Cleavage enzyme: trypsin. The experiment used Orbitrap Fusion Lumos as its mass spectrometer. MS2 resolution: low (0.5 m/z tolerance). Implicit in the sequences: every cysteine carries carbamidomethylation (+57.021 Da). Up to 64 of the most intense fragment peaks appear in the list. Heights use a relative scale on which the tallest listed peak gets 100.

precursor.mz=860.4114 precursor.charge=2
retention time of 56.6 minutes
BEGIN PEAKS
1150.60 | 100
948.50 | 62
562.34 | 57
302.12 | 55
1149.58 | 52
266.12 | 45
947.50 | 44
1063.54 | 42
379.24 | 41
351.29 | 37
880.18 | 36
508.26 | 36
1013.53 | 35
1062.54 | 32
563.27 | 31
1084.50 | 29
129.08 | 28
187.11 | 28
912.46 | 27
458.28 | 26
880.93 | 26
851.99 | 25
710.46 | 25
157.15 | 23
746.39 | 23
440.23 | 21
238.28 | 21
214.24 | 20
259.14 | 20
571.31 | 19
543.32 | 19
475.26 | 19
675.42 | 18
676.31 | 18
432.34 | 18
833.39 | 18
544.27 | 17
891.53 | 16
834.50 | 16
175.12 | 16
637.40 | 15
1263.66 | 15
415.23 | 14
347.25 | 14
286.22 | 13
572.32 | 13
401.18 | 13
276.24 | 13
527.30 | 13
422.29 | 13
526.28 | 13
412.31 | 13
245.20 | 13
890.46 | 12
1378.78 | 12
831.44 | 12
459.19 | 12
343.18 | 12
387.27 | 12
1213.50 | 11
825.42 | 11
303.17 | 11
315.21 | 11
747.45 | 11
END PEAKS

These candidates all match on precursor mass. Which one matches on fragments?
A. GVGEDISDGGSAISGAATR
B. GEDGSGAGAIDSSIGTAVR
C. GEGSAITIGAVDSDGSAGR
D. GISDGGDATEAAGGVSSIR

A; GVGEDISDGGSAISGAATR. Matched b and y ions: 18 for A, 5 for B, 6 for C and 4 for D.

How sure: near certain, 99%
What each peak is: 129.08 = a2; 157.15 = b2; 175.12 = y1; 214.24 = b3; 259.14 = y2-NH3; 276.24 = y2; 315.21 = a4; 343.18 = b4; 347.25 = y3; 401.18 = y4-NH3; 440.23 = b5-H2O; 458.28 = b5 or y5-NH3; 475.26 = y5; 543.32 = a6; 562.34 = y6; 571.31 = b6; 675.42 = y7; 746.39 = y8; 747.45 = y8 13C; 833.39 = y9; 890.46 = y10; 947.50 = y11; 1062.54 = y12; 1149.58 = y13